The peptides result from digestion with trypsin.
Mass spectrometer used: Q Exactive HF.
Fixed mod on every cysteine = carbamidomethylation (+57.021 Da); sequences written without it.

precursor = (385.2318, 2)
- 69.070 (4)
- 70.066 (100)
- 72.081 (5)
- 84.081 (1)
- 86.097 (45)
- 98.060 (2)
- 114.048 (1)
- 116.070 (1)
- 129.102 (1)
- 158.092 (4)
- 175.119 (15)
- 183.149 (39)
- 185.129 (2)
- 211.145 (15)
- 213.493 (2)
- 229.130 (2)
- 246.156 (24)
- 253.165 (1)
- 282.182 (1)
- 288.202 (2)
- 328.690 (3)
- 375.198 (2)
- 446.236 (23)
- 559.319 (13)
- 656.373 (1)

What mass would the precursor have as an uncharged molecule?
Evaluating 2 × (m/z − 1.00728) gives 768.449 Da.

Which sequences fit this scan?
IPLAEAR
Probability correct: 99%

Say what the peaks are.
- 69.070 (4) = ?
- 70.066 (100) = P immonium
- 72.081 (5) = ?
- 84.081 (1) = ?
- 86.097 (45) = L/I immonium
- 98.060 (2) = ?
- 114.048 (1) = ?
- 116.070 (1) = ?
- 129.102 (1) = ?
- 158.092 (4) = y1-17
- 175.119 (15) = y1
- 183.149 (39) = a2
- 185.129 (2) = internal-LA
- 211.145 (15) = b2
- 213.493 (2) = ?
- 229.130 (2) = y2-17
- 246.156 (24) = y2
- 253.165 (1) = ?
- 282.182 (1) = internal-PLA
- 288.202 (2) = ?
- 328.690 (3) = y6(2+)
- 375.198 (2) = y3
- 446.236 (23) = y4
- 559.319 (13) = y5
- 656.373 (1) = y6

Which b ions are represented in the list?
b2.

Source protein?
Aspartate--tRNA ligase (aspS, A0A147F8X5, Microbacterium testaceum), residues 291 to 297.